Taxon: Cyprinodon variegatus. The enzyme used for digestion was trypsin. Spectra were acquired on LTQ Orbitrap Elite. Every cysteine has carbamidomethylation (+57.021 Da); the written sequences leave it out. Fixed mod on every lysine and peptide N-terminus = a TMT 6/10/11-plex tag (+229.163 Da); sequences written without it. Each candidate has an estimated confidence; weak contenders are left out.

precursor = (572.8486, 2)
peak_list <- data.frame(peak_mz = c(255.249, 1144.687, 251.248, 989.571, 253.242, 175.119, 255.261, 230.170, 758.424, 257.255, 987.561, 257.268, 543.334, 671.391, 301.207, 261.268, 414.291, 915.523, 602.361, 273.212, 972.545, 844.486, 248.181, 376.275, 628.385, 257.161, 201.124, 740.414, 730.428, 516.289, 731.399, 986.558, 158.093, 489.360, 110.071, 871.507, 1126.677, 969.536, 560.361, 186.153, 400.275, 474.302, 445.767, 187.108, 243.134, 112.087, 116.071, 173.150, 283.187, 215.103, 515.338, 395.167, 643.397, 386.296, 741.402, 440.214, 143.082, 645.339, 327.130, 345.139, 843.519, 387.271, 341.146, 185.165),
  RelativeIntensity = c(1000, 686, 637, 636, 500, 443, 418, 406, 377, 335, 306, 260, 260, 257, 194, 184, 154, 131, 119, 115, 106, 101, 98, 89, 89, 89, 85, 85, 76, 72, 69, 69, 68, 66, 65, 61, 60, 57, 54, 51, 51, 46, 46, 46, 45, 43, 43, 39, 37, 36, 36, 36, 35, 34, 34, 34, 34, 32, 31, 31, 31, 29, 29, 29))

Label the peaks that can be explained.
y(1) 175.119, y(3) 387.271, y(4) 474.302, y(5) 602.361, y(6) 731.399, y(7) 844.486, b(1) 301.207, b(2) 414.291, b(3) 543.334, b(4) 671.391, b(5) 758.424, b(6) 871.507, y(1)-17 158.093, y(2)-17 257.161, b(5)-18 740.414, b(5)-17 741.402, a(1) 273.212, a(2) 386.296, a(3) 515.338, a(4) 643.397, a(5) 730.428, a(6) 843.519, precursor 1144.687, EQS-18 internal 327.130, EQS internal 345.139, imm R-17 112.087, tag ion 230.170

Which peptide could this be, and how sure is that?
ALEQSLVR (99%)

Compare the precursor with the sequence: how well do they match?
That is an error of +1.0 ppm, since the calculated m/z is 572.8480.

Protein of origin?
Perilipin (A0A3Q2DS47), residues 228 to 235.

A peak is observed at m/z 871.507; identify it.
For m/z 871.507, the assignment is b(6): the first 6 residues (ALEQSL), charge 1+.

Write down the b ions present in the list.
b1, b2, b3, b4, b5 and b6.